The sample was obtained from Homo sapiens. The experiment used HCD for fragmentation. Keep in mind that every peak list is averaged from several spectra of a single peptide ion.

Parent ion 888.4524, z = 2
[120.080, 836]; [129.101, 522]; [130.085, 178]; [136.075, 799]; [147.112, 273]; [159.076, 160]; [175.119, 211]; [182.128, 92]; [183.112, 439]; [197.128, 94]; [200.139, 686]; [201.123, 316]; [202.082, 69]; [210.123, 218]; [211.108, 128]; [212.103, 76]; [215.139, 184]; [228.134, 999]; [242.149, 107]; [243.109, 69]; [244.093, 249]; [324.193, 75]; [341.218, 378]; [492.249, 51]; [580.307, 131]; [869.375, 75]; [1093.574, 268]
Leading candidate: RSYLYSHQFVHNPK [0.60] or anything else [0.40]
Assignments: 120.08 -> F immonium, 129.10 -> y1-H2O+, 130.09 -> y1-NH3+, 136.08 -> Y immonium, 147.11 -> y1+, 1093.57 -> y9+